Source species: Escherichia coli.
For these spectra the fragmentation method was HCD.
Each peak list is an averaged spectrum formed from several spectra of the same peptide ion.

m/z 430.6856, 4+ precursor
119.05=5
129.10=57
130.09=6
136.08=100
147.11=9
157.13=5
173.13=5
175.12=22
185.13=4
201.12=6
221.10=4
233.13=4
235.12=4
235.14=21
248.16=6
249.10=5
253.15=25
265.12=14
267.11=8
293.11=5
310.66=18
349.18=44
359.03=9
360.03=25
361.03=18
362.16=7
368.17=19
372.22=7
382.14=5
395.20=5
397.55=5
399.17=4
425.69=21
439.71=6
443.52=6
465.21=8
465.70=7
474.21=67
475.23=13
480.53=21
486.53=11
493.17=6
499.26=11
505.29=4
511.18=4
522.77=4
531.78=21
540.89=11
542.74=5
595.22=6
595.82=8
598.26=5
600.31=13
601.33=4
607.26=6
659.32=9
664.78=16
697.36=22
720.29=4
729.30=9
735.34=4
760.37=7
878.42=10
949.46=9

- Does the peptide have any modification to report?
  Yes. To report: deamidation on N8.

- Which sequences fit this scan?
  VYEDEHPN[Deamidated]DDSSRR - 0.99

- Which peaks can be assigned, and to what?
  175.12	y1
505.29	y4
253.15	y4²⁺
310.66	y5²⁺
735.34	y6
368.17	y6²⁺
425.69	y7²⁺
474.21	y8²⁺
542.74	y9²⁺
362.16	y9³⁺
607.26	y10²⁺
664.78	y11²⁺
443.52	y11³⁺
729.30	y12²⁺
486.53	y12³⁺
540.89	y13³⁺
465.70	y8-NH3²⁺
598.26	y10-H2O²⁺
720.29	y12-H2O²⁺
235.14	a2
235.12	int HP
249.10	int EH-H2O
265.12	int YE-CO
267.11	int EH
293.11	int YE
382.14	int DEH
511.18	int EDEH
136.08	imm. Y

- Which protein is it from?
  LPS-assembly protein LptD (lptD, P31554), residues 297 to 310.

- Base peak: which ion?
  Ion imm. Y is the peak at m/z 136.08: the immonium ion of tyrosine.

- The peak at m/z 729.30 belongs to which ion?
  m/z 729.30 represents y12²⁺, namely the last 12 residues (EDEHPNDDSSRR), charge 2+.

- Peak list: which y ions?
  y1, y4, y5, y6, y7, y8, y9, y10, y11, y12 and y13.